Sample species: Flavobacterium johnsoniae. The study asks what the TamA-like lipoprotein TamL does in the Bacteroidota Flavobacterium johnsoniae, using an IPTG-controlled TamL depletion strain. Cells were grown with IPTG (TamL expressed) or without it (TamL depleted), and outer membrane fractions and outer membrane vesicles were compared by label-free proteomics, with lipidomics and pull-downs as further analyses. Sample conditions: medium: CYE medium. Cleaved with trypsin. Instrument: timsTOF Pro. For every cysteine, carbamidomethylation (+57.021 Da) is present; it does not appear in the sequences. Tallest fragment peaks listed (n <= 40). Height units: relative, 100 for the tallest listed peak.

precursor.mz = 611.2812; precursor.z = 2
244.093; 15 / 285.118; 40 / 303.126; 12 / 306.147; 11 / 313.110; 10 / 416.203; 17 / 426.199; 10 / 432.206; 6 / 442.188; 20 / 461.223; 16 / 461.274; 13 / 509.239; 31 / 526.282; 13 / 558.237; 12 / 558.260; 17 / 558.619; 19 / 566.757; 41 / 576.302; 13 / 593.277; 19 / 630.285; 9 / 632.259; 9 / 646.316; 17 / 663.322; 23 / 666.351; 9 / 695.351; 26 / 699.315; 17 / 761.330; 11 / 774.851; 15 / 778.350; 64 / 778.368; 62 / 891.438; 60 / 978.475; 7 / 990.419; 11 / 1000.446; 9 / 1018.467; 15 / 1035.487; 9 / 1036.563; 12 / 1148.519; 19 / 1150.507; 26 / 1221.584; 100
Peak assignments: {"y4": 461.27, "y5": 576.30, "y6": 663.32, "y7": 778.35, "y8": 891.44, "y9": 978.48, "y10": 1035.49, "y11": 1150.51, "b3": 244.09, "y6-17": 646.32, "y7-17": 761.33, "y10-17": 1018.47, "y10-18^2": 509.24, "y11-18^2": 566.76, "b4-18": 313.11, "b5-18": 426.20}
Sequence: ADGSLN[Deamidated]SDTNVK
Probability: 98%
Monoisotopic mass: 1220.5521 Da
Matched intensity: 42%
Taxon: Flavobacterium johnsoniae
Precursor neutral mass: 1220.548 Da